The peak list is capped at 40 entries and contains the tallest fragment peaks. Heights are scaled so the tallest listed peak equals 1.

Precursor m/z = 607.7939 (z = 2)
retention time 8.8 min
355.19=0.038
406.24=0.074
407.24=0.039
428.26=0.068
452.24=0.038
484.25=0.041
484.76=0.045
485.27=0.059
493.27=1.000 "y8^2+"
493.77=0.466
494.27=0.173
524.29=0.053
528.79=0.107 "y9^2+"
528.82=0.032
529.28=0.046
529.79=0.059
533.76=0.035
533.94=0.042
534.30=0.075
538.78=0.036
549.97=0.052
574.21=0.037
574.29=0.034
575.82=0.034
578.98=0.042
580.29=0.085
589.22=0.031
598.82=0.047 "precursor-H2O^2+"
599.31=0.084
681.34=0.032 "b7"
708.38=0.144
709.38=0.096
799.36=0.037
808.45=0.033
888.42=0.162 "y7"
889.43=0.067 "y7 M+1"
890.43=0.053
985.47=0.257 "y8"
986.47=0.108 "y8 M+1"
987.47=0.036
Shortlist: {"ASAPPQEQKQM": "99%"}
Monoisotopic mass: 1213.5761 Da
Cleavages seen: 4 of 10
Protein's organism: Homo sapiens
Observed mass: 1213.573 Da

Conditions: Organism: Homo sapiens. Experimental condition: material: neural retina; clinical group: healthy (no visual impairment). The peptides come from proteins digested with chymotrypsin. Acquired on timsTOF Pro 2. Fragment tolerance: 0.5 m/z.